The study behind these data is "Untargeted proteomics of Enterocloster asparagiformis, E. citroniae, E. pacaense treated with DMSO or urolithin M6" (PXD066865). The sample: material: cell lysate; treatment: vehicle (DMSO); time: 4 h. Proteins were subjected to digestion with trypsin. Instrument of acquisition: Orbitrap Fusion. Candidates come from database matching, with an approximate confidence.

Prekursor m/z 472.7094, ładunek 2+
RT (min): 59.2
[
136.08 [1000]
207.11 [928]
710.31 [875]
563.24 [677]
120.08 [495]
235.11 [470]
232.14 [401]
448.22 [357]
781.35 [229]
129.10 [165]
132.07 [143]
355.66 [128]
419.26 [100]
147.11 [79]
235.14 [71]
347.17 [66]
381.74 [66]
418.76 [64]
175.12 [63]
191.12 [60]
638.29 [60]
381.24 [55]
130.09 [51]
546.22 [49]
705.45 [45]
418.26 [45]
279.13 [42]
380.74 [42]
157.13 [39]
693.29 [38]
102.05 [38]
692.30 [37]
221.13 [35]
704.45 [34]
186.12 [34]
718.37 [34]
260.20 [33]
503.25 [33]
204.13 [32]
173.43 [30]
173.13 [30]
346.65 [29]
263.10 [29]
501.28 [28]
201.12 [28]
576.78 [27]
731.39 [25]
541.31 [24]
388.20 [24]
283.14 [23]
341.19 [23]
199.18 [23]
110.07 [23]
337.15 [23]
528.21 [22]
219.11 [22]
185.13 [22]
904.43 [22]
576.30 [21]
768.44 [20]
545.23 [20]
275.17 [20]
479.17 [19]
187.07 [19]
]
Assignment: YAFDTDGR
Certainty: near certain
Modifications: none
Mass error: +0.7 ppm
Cleavages seen: 7 of 7
Observed mass: 943.404 Da
Peak identities:
136.08	immonium Y
207.11	a2
710.31	y6
563.24	y5
120.08	immonium F
235.11	b2
232.14	y2
448.22	y4
781.35	y7
355.66	y6^2+
347.17	y3
175.12	y1
191.12	internal AF-CO
546.22	y5-NH3
692.30	y6-H2O
346.65	y6-H2O^2+
263.10	internal FD
219.11	internal AF
545.23	y5-H2O
479.17	internal FDTD